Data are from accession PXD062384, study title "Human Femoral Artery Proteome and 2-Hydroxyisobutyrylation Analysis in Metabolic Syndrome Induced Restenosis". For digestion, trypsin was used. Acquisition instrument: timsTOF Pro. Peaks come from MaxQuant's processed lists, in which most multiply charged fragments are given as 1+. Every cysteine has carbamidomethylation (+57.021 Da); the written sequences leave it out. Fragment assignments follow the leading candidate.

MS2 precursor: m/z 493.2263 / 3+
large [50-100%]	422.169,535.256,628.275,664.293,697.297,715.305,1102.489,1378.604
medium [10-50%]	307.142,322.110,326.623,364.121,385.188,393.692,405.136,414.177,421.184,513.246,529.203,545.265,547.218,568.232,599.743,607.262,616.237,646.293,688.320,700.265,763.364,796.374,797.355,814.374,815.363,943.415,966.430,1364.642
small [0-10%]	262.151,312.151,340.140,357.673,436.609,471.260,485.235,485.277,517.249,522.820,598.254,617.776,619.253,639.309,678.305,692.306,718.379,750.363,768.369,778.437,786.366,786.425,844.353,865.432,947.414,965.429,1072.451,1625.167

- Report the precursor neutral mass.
  Applying (m/z − 1.00728) × 3 yields 1476.657 Da.

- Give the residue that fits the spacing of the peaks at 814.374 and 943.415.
  Gap 129.041: glutamate (E), residue mass 129.043.

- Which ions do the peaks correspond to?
  307.142 y2, 422.169 y3, 535.256 y4, 664.293 y5, 763.364 y6, 965.429 y8, 1102.489 y9, 1378.604 y11, 513.246 b4, 628.275 b5, 715.305 b6, 814.374 b7, 943.415 b8, 405.136 y3-NH3, 646.293 y5-H2O, 947.414 y8-H2O, 607.262 y10-H2O++, 697.297 b6-H2O, 796.374 b7-H2O, 414.177 int. FEH, 529.203 int. FEHD

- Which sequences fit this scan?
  {"VFEHDSVELN(deam)CK": "very high, 99%"}